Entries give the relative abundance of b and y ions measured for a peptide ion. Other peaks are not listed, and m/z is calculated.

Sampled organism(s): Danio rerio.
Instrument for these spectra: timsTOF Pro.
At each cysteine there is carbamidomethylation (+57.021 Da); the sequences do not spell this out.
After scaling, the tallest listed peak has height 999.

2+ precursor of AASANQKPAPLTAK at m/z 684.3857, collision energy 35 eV
230.114,302 <b3>
319.198,852 <y3>
415.194,165 <b5>
432.282,742 <y4>
529.334,403 <y5>
543.252,999 <b6>
600.372,376 <y6>
671.347,394 <b7>
697.424,962 <y7>
768.400,211 <b8>
825.519,651 <y8>
839.437,715 <b9>
936.490,92 <b10>
953.578,247 <y9>
1049.574,431 <b11>
1067.621,110 <y10>

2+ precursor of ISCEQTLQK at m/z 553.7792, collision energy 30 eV
361.154,275 <b3>
388.255,999 <y3>
489.303,237 <y4>
490.197,450 <b4>
617.362,737 <y5>
618.255,712 <b5>
719.303,624 <b6>
746.404,475 <y6>
832.387,137 <b7>
906.435,425 <y7>
993.467,612 <y8>

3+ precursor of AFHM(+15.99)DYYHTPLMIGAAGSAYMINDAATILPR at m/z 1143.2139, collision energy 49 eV
272.172,467 <y2>
385.256,476 <y3>
498.340,439 <y4>
503.207,243 <b4>
542.311,803 <y10 2+>
591.737,299 <b9 2+>
599.388,355 <y5>
618.234,467 <b5>
670.425,411 <y6>
696.806,420 <b11 2+>
741.462,112 <y7>
762.326,765 <b12 2+>
781.297,93 <b6>
796.909,420 <y15 2+>
818.868,775 <b13 2+>
832.427,420 <y16 2+>
847.379,999 <b14 2+>
856.489,401 <y8>
882.897,84 <b15 2+>
896.457,392 <y18 2+>
918.416,467 <b16 2+>
944.361,439 <b7>
946.927,290 <b17 2+>
952.999,308 <y19 2+>
970.532,196 <y9>
990.443,168 <b18 2+>
1025.961,318 <b19 2+>
1081.420,654 <b8>
1083.616,84 <y10>
1107.493,327 <b20 2+>
1123.587,308 <y22 2+>
1173.013,401 <b21 2+>
1182.467,383 <b9>
1214.656,196 <y11>
1229.555,345 <b22 2+>
1286.577,84 <b23 2+>
1377.719,467 <y12>
1415.127,560 <b26 2+>
1448.757,93 <y13>
1523.645,112 <b12>
1535.789,224 <y14>
1536.735,392 <y28 2+>